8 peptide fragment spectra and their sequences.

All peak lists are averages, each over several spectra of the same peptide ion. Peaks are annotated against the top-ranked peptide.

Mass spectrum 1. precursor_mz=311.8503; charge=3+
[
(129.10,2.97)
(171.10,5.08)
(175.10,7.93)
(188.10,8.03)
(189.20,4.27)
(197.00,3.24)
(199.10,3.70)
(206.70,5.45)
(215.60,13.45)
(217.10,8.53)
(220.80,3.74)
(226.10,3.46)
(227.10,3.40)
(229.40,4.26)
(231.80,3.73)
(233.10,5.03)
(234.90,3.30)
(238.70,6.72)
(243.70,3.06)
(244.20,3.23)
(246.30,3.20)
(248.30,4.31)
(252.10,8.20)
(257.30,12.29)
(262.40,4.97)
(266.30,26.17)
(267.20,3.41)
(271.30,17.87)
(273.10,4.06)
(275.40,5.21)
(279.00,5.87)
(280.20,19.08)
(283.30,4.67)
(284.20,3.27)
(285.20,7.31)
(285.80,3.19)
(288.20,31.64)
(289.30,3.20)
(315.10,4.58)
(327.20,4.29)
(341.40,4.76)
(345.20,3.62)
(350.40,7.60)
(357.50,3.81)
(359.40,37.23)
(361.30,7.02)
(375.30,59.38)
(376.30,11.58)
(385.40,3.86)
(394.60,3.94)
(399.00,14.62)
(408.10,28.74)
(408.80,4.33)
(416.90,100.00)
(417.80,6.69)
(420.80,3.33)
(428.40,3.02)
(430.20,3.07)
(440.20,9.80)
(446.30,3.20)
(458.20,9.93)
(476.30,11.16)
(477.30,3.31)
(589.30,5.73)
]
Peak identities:
- y1, 175.10
- y2, 288.20
- y3, 375.30
- y3²⁺, 188.10
- y4, 476.30
- y5, 589.30
- y6²⁺, 359.40
- y7²⁺, 416.90
- b2, 217.10
- b3, 345.20
- b4, 458.20
- b5²⁺, 280.20
- b2-H2O, 199.10
- b3-H2O, 327.20
- y3+i, 376.30
- y4+i, 477.30
Hits:
#1 TDKLTSLR | 99%
Mods: none
Cleavages seen: 7 of 7

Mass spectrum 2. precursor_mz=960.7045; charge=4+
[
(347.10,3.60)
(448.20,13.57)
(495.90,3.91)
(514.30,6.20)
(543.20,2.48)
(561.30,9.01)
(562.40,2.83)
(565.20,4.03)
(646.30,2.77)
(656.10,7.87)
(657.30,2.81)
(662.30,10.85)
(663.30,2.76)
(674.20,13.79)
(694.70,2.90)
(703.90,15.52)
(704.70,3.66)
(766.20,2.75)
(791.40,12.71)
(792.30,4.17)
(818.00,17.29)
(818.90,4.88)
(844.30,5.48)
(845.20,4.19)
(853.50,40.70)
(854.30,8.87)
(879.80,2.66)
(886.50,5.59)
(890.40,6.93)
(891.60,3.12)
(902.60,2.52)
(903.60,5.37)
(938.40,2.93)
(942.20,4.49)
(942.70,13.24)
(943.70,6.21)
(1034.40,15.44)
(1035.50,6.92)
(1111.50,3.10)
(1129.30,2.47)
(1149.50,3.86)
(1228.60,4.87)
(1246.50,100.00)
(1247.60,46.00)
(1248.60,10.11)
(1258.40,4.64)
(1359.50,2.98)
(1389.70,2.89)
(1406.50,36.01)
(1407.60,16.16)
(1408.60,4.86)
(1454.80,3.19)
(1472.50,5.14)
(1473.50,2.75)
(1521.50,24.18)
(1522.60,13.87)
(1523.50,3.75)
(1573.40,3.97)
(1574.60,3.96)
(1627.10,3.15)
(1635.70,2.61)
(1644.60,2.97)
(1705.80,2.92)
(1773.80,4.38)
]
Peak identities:
- y3, 347.10
- y4, 448.20
- y5, 561.30
- y6, 662.30
- y7, 791.40
- y8, 890.40
- y10, 1034.40
- y11, 1149.50
- y12, 1246.50
- y13, 1406.50
- y13²⁺, 703.90
- y14, 1521.50
- y15²⁺, 818.00
- y16²⁺, 853.50
- y5-H2O, 543.20
- y12-H2O, 1228.60
- b32-H2O²⁺, 1773.80
- y5+i, 562.40
- y6+i, 663.30
- y7+i, 792.30
- y8+i, 891.60
- y10+i, 1035.50
- y12+i, 1247.60
- y13+i, 1407.60
- y14+i, 1522.60
Hits:
#1 NHC[+57.0215]EILQGNARFVDEHTLALDC[+57.0215]PDGSVETLTAEK | 90%
Mods: carbamidomethylation on C3 and carbamidomethylation on C22
Cleavages seen: 13 of 33

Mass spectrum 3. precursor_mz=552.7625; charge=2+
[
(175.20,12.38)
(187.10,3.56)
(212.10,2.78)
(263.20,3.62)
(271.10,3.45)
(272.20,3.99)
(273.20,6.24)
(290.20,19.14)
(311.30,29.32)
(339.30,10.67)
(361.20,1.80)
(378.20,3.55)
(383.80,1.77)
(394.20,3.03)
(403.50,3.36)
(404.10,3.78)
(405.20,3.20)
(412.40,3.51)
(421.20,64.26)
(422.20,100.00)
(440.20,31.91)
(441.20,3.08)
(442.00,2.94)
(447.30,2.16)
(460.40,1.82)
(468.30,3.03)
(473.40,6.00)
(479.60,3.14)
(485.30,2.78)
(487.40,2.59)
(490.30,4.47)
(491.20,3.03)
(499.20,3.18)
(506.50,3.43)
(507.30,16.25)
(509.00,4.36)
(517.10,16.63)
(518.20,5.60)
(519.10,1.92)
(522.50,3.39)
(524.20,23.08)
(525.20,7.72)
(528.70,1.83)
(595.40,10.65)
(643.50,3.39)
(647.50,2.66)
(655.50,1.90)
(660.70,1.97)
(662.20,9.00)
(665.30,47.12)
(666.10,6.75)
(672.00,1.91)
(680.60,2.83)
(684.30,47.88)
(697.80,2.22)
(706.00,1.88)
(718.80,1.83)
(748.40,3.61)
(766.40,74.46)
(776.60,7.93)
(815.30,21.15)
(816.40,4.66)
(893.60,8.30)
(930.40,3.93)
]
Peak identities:
- y1, 175.20
- y2, 290.20
- y3, 421.20
- y5, 665.30
- y6, 766.40
- b4, 339.30
- b5, 440.20
- b7, 684.30
- b8, 815.30
- b9, 930.40
- y2-H2O, 272.20
- y2-NH3, 273.20
- y3-NH3, 404.10
- y6-H2O, 748.40
- b5-H2O, 422.20
- a4, 311.30
- b5+i, 441.20
- b8+i, 816.40
Hits:
#1 Q[-17.0265]GGITLMMDR | 99%
Mods: cyclisation to pyroglutamate on Q1
Cleavages seen: 5 of 9

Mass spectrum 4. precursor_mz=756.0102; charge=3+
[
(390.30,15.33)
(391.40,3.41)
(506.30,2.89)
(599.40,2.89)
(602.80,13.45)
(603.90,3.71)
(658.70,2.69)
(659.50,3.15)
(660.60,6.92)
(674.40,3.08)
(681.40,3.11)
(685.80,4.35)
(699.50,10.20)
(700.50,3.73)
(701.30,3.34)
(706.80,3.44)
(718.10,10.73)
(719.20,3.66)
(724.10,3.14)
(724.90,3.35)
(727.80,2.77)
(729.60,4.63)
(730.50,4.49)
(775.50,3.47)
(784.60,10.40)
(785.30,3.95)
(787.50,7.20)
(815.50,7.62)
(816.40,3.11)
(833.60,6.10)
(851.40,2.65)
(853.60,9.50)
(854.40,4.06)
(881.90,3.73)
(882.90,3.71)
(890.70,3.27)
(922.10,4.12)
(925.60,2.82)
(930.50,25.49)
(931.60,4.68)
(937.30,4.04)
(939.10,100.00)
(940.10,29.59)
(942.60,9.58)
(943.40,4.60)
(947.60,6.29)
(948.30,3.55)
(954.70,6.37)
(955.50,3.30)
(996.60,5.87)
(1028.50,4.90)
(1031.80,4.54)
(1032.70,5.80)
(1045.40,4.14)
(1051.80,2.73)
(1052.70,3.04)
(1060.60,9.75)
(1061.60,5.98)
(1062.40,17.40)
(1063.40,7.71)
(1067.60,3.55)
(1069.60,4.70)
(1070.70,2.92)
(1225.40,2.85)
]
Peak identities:
- y3, 390.30
- y6, 699.50
- y8, 942.60
- y10²⁺, 602.80
- y11²⁺, 660.60
- y12²⁺, 718.10
- y14²⁺, 853.60
- y16²⁺, 954.70
- b8, 947.60
- b9, 1062.40
- b13²⁺, 784.60
- b16²⁺, 939.10
- b18²⁺, 1060.60
- y6-H2O, 681.40
- y3+i, 391.40
- y8+i, 943.40
- b9+i, 1063.40
Hits:
#1 NPFSDRDDDYVSRPPDWGK | 99%
Mods: none
Cleavages seen: 9 of 18

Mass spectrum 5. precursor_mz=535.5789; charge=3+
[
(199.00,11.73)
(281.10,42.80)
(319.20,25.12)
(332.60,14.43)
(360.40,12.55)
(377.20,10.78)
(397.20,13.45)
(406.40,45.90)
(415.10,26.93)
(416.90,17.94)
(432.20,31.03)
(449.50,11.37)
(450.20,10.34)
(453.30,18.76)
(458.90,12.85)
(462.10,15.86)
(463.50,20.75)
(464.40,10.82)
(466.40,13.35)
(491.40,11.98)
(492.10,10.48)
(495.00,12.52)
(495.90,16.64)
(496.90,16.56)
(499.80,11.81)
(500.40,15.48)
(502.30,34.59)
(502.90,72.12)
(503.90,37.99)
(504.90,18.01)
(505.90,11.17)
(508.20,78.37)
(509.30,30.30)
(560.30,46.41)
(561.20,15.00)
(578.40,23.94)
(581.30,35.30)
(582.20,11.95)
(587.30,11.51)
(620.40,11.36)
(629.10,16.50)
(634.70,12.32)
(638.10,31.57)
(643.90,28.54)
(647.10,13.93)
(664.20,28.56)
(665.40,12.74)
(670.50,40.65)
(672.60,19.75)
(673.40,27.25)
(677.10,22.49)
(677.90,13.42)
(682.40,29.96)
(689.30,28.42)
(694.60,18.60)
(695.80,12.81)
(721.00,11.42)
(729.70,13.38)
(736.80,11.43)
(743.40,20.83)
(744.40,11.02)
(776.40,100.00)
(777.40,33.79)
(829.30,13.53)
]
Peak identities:
- y3, 319.20
- y4, 432.20
- y5, 560.30
- y6, 689.30
- y7, 776.40
- y12²⁺, 647.10
- b6, 581.30
- b7, 682.40
- b8, 829.30
- b9²⁺, 458.90
- b11²⁺, 587.30
- b12²⁺, 643.90
- b13²⁺, 672.60
- b8-H2O²⁺, 406.40
- y5+i, 561.20
- b6+i, 582.20
- y7+i, 777.40
Hits:
#1 TPNPGNTM[+15.9949]SEQLGDK | 99%
Mods: oxidation on M8
Cleavages seen: 9 of 14

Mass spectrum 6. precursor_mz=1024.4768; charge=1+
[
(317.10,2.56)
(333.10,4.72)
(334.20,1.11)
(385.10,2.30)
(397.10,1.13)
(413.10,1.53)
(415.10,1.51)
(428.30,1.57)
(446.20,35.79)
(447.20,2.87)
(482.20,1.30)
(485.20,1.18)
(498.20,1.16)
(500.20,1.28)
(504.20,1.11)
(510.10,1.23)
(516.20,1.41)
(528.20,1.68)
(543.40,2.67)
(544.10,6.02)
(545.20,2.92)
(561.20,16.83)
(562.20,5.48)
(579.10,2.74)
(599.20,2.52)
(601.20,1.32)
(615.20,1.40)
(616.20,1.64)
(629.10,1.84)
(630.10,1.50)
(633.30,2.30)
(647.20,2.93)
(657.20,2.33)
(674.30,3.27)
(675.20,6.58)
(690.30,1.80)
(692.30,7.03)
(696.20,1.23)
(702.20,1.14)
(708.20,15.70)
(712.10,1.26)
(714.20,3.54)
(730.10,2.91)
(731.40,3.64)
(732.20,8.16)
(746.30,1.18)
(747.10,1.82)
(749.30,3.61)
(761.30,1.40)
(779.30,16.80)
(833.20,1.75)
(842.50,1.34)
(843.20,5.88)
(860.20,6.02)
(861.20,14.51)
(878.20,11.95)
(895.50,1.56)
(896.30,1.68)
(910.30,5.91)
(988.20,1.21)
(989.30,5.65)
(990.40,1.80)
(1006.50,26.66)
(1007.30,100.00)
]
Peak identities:
- y6, 708.20
- y7, 779.30
- b8, 878.20
- y4 or b4-H2O, 446.20
- y5 or b5-H2O, 561.20
- precursor-H2O, 1006.50
- precursor-NH3, 1007.30
Hits:
#1 NMAFDLGEK | 99%
Mods: none
Cleavages seen: 3 of 8

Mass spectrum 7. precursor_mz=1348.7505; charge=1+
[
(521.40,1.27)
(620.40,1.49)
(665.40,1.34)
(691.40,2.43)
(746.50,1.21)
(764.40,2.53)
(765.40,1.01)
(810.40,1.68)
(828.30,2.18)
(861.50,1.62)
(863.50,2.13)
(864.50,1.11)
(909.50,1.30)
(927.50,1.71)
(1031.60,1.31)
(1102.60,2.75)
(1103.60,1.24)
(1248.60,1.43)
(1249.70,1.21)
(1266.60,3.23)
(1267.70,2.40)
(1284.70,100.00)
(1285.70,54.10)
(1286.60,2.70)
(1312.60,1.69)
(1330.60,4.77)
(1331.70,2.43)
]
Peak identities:
- y7, 691.40
- y12, 1102.60
- y12+i, 1103.60
Hits:
#1 VM[+15.9949]AGLGIAVVSTSK | 90%
Mods: oxidation on M2
Cleavages seen: 2 of 13

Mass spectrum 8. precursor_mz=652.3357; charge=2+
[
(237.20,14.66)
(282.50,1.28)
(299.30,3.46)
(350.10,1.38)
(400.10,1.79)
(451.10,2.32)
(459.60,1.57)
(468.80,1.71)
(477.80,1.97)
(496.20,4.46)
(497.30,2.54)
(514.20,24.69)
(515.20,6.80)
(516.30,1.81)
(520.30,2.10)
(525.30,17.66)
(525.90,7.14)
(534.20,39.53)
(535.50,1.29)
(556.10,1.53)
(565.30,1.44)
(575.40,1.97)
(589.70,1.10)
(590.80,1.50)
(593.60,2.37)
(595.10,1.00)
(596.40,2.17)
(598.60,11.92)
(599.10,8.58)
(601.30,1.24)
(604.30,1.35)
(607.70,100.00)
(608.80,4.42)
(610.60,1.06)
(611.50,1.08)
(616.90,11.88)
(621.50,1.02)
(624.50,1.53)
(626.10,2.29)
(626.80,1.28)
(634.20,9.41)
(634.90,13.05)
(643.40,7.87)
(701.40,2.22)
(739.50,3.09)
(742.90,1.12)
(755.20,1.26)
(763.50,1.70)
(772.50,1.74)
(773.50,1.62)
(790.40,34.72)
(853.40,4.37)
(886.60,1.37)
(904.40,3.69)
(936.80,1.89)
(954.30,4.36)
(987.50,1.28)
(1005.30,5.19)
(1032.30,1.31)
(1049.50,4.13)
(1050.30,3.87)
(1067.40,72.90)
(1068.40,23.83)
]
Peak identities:
- y2, 237.20
- y4, 451.10
- y7, 790.40
- y8, 904.40
- y9, 1005.30
- b3, 299.30
- b5, 514.20
- b7, 739.50
- b8, 853.40
- b9, 954.30
- b10, 1067.40
- b5-H2O, 496.20
- b10-H2O, 1049.50
- precursor-H2O²⁺, 643.40
- b5+i, 515.20
- b10+i, 1068.40
Hits:
#1 QAVTNPQNTLFA | 99%
Mods: none
Cleavages seen: 7 of 11

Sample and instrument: In terms of species, the sample is from Escherichia coli. Ions fragmented via CID. MS2 resolution: low (0.5 m/z tolerance).